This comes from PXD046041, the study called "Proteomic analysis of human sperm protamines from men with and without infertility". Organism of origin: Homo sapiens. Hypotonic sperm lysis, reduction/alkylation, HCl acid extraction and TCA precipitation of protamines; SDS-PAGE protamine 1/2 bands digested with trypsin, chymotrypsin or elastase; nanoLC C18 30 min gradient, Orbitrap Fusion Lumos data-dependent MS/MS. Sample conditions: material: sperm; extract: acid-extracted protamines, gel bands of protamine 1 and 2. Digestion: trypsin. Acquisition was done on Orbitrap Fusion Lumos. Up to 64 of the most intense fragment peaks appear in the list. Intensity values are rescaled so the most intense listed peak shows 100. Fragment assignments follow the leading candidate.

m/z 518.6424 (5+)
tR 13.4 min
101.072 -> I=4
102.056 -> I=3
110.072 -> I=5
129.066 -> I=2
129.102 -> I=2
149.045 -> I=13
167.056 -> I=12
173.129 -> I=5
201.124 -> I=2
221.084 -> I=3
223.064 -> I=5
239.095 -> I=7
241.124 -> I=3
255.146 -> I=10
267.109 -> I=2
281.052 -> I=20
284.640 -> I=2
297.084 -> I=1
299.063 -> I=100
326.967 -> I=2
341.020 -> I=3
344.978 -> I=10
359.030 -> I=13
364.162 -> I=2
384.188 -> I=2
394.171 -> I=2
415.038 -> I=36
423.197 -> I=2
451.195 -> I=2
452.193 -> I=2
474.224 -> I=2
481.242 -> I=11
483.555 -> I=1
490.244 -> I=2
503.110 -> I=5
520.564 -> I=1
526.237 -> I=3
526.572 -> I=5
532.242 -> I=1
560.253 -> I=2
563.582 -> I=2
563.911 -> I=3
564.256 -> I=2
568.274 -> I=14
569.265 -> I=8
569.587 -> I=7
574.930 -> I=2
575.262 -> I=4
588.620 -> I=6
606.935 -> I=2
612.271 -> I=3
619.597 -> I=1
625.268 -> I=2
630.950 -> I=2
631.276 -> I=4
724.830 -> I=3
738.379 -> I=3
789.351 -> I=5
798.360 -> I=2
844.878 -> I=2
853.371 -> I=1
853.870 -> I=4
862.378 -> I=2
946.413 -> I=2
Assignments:
255.15  y2
384.19  y3
481.24  y4
241.12  y4++
568.27  y5
284.64  y5++
738.38  y7
532.24  b14+++
862.38  b15++
575.26  b15+++
490.24  b4-NH3
724.83  b13-NH3++
789.35  b14-NH3++
853.37  b15-H2O++
853.87  b15-NH3++
946.41  b17-NH3++
101.07  a1
364.16  internal PEH
451.20  internal SPEH
452.19  internal HGQE
102.06  imm(E)
110.07  imm(H)
Match: QQLHGQEQGHHGQEEQGLSPEHV
Match confidence: fairly high, 90%
Modifications: none
Chemical formula: C107H161N37O39
Error: +0.1 ppm
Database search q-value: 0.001
From protein: Protamine-2 (PRM2, P04554)
Location: 19-41
Species: Homo sapiens
Measured neutral mass: 2588.176 Da